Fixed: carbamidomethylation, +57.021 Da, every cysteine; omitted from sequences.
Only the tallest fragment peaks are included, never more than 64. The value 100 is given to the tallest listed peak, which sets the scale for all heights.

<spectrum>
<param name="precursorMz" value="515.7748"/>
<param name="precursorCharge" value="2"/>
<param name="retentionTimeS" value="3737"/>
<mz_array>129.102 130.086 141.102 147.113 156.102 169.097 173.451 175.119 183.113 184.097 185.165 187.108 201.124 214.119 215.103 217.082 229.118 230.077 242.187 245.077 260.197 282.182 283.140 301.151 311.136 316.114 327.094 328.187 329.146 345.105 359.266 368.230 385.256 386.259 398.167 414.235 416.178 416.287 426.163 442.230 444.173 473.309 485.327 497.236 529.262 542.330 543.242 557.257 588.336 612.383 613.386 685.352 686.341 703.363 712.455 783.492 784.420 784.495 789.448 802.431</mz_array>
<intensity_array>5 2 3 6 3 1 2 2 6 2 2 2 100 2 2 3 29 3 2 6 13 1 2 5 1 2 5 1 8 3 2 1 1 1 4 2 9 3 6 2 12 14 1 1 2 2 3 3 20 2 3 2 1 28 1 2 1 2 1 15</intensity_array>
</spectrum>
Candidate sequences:
  DLVDN[+0.9840]GGVIK | 0.99
Mods: deamidation on N5
Chemical formula: C44H75N11O17
Monoisotopic mass: 1029.5342 Da
Precursor mass error: +0.8 ppm
Share of listed intensity explained: 71%
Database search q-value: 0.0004
Protein match: Large ribosomal subunit protein bL12 (rplL, Q8RHI5)
Measured neutral mass: 1029.535 Da
Assigned peaks:
147.11	y1
260.20	y2
359.27	y3
416.29	y4
473.31	y5
588.34	y6
703.36	y7
802.43	y8
229.12	b2
328.19	b3
129.10	y1-H2O
130.09	y1-NH3
242.19	y2-H2O
685.35	y7-H2O
686.34	y7-NH3
784.42	y8-H2O
201.12	a2
187.11	int. VD-CO
214.12	int. GGV
215.10	int. VD
230.08	int. N[+0.9840]GG
329.15	int. N[+0.9840]GGV
345.11	int. DN[+0.9840]GG

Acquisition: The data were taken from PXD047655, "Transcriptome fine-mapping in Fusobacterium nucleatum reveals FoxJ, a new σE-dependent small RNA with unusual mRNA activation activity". The origin of the sample is Fusobacterium nucleatum subsp. nucleatum ATCC 23726. Sample conditions: strain: ATCC 23726; material: cells; genome: NZ_CP028109.1. Proteins were proteolysed with trypsin. MS instrument: Orbitrap Fusion | fragmentation: HCD.